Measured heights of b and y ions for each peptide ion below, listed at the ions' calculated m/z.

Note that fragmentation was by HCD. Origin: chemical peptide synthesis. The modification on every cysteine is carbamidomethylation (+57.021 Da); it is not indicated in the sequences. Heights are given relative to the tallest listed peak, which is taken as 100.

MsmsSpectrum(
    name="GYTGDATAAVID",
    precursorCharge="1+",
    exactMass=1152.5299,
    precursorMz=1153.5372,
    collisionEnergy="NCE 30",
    mz=[808.347, 737.310, 907.416, 666.273, 565.225, 322.140, 494.188, 247.129, 221.092],
    ab=[100, 47, 47, 44, 42, 31, 22, 19, 12],
    ion=["b9", "b8", "b10", "b7", "b6", "b3", "b5", "y2", "b2"]
)

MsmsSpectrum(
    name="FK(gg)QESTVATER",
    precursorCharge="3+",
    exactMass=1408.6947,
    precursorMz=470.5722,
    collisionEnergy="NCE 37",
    mz=[476.246, 575.315, 405.209, 175.119, 676.362, 518.272, 304.162, 390.214, 647.315, 835.394, 763.394, 734.347],
    ab=[100, 33, 31, 25, 12, 10, 7, 7, 5, 4, 3, 1],
    ion=["y4", "y5", "y3", "y1", "y6", "b3", "y2", "b2", "b4", "b6", "y7", "b5"]
)

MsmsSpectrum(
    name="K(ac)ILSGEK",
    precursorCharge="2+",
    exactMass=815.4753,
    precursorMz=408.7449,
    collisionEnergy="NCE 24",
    mz=[533.293, 284.197, 420.209, 646.377, 147.113, 333.177, 397.281, 670.377, 276.155, 484.313],
    ab=[100, 26, 25, 22, 7, 7, 6, 2, 1, 1],
    ion=["y5", "b2", "y4", "y6", "y1", "y3", "b3", "b6", "y2", "b4"]
)

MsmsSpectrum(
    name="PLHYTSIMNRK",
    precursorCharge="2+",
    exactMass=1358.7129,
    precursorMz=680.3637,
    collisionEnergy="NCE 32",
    mz=[575.295, 1012.524, 849.461, 348.203, 748.413, 1149.583, 631.837, 147.113, 548.297, 661.381, 607.311, 211.144, 417.257, 612.314, 303.214, 506.766, 699.346],
    ab=[100, 74, 62, 33, 19, 18, 13, 9, 9, 6, 4, 3, 3, 3, 2, 2, 2],
    ion=["y9++", "y8", "y7", "b3", "y6", "y9", "y10++", "y1", "y4", "y5", "b10++", "b2", "y3", "b5", "y2", "y8++", "b6"]
)

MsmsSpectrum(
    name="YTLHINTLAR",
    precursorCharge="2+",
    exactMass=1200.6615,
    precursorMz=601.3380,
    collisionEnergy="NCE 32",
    mz=[412.741, 687.415, 574.331, 824.474, 469.283, 937.558, 519.806, 515.261, 265.118, 175.119, 460.288, 628.345, 246.156, 1038.605, 359.240, 843.436, 742.388],
    ab=[100, 92, 65, 55, 30, 21, 19, 18, 17, 15, 10, 7, 4, 4, 3, 2, 1],
    ion=["y7++", "y6", "y5", "y7", "y8++", "y8", "y9++", "b4", "b2", "y1", "y4", "b5", "y2", "y9", "y3", "b7", "b6"]
)

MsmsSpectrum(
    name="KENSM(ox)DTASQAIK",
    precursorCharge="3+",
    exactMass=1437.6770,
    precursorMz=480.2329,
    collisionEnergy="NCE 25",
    mz=[617.362, 546.325, 411.669, 721.282, 718.409, 833.436, 147.113, 459.220, 331.234, 606.255, 822.330, 361.145, 459.293, 260.197, 359.708, 372.188, 590.251, 273.666, 303.631, 447.187, 893.367, 309.184, 490.703, 646.793, 1179.495],
    ab=[100, 84, 41, 22, 18, 18, 15, 15, 10, 10, 10, 9, 9, 7, 6, 6, 6, 4, 4, 4, 4, 3, 3, 1, 1],
    ion=["y6", "y5", "b7++", "b6", "y7", "y8", "y1", "b4", "y3", "b5", "b7", "b6++", "y4", "y2", "y7++", "b3", "b11++", "y5++", "b5++", "b8++", "b8", "y6++", "b9++", "b12++", "b11"]
)

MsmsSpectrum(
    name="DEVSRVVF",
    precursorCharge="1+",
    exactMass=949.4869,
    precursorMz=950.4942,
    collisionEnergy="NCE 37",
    mz=[245.077, 835.467, 587.278, 344.145, 706.425, 431.177, 686.347, 785.415, 265.155, 520.324, 607.356, 166.086],
    ab=[100, 56, 54, 49, 25, 16, 12, 12, 6, 6, 5, 2],
    ion=["b2", "y7", "b5", "b3", "y6", "b4", "b6", "b7", "y2", "y4", "y5", "y1"]
)